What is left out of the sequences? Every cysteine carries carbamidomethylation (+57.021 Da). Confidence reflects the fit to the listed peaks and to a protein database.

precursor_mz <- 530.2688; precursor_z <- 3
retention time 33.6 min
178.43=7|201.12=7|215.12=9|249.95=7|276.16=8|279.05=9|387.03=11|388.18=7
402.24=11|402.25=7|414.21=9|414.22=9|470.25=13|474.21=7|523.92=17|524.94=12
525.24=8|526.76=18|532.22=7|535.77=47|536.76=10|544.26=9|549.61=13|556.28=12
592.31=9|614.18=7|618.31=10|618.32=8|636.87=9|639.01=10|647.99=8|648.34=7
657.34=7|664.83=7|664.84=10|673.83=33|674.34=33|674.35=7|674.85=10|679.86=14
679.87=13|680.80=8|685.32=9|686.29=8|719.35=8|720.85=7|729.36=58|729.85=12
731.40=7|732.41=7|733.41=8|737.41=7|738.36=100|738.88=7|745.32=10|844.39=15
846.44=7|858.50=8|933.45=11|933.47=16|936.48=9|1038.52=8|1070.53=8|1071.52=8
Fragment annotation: 402.25 (y(3)); 618.32 (y(5)); 731.40 (y(6)); 846.44 (y(7)); 933.47 (y(8)); 1070.53 (y(9)); 535.77 (y(9)++); 592.31 (y(10)++); 673.83 (y(11)++); 738.36 (y(12)++); 526.76 (y(9)-H2O++); 664.83 (y(11)-H2O++); 729.36 (y(12)-H2O++); 729.85 (y(12)-NH3++); 388.18 (b(3)-H2O); 201.12 (int(TV)); 414.22 (int(YLH)); 674.34 (y(11)++ 13C)
Leading candidate: IEYLHSDIDTVQR
Match confidence: confident, 99%
Modified residues: none | Formula: C69H109N19O24 | Share of listed intensity explained: 48% | Bonds covered: 9 of 12 | Source protein: UvrABC system protein B (uvrB, A0ABY6HQP4) | Species: Candidatus Lokiarchaeum | Measured neutral mass: 1587.785 Da

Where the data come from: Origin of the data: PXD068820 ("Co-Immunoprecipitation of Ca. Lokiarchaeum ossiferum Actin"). Organism of origin: Candidatus Lokiarchaeum ossiferum. Sample conditions: material: formaldehyde-crosslinked cell lysate; treatment: anti-Lokiactin antibody pull-down; extract: immunoprecipitation, on-bead digest. Protease: trypsin. The spectra were recorded on timsTOF HT.